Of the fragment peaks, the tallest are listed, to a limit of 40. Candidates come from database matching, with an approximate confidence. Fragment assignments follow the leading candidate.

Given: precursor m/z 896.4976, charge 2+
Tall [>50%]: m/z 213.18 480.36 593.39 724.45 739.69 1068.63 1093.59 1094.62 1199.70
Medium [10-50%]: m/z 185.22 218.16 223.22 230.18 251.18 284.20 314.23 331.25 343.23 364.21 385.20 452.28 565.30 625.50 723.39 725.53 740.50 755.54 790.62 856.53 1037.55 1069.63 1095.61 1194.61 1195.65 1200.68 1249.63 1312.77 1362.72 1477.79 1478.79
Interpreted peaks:
213.18	b2-17
218.16	y2
230.18	b2
314.23	y3-17
331.25	y3
343.23	b3
452.28	a4
480.36	b4
565.30	a5
593.39	b5
625.50	b11(2+)
724.45	b6
725.53	b6 M+1
755.54	y7
856.53	y8
1037.55	b9
1068.63	y10
1069.63	y10 M+1
1199.70	y11
1200.68	y11 M+1
1249.63	b11
1312.77	y12
1362.72	b12
Proposed sequence: TQIHIMPDTPDIVLAK
Conf.: 0.90
Other possibilities: -
Modifications: none
Calculated mass: 1790.9601 Da
Error: +11.5 ppm
Bond coverage: 11 of 15
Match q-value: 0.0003
Species: Homo sapiens
Residues the ladder does not order: T1-Q2, P7-D8, P10-D11, A15-K16

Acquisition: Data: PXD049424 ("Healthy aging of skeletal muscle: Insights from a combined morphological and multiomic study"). Species: Homo sapiens. Sample details: material: skeletal muscle biopsy; clinical group: healthy (no neuromuscular disorder); extract: whole tissue protein lysate, tryptic digest. Digestion protease: trypsin. Instrument: Orbitrap Fusion Lumos (fragmentation by HCD). Fragment tolerance: 0.5 m/z.